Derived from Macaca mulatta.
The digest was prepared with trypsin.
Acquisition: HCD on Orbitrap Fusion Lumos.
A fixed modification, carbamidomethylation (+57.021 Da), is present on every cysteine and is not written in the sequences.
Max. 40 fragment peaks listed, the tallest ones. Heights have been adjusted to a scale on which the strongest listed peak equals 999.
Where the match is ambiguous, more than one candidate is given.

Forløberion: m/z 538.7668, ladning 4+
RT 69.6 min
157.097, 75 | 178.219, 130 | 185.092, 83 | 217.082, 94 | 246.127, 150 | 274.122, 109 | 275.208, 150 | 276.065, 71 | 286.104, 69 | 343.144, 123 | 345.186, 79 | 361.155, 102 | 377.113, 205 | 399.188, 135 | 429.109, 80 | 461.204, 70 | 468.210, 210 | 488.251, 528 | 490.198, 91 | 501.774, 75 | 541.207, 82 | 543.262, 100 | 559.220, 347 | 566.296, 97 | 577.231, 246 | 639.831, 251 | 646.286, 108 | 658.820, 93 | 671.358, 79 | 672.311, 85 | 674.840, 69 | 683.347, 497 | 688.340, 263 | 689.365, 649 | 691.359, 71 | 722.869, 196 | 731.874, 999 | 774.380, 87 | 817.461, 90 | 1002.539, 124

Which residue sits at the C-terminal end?
K, that is, lysine.

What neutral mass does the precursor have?
Evaluating 4 × (m/z − 1.00728) gives 2151.038 Da.

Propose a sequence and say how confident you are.
TDCLSLPSFENAKPMGEKK (0.99)

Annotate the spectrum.
157.097 internal-PS-CO; 185.092 internal-PS; 217.082 b2; 246.127 internal-CL-CO; 274.122 internal-CL; 275.208 y2; 276.065 internal-DC; 343.144 internal-CLS-H2O; 345.186 y6²⁺; 361.155 internal-CLS; 377.113 b3; 461.204 internal-PSFE; 488.251 y13³⁺; 490.198 b4; 501.774 y9²⁺; 543.262 internal-PMGEK; 559.220 b5-H2O; 566.296 y10²⁺; 577.231 b5; 639.831 y11²⁺; 646.286 internal-PSFENA; 671.358 y6-H2O; 683.347 y12²⁺; 689.365 y6; 722.869 y13-H2O²⁺; 731.874 y13²⁺; 817.461 y7; 1002.539 y9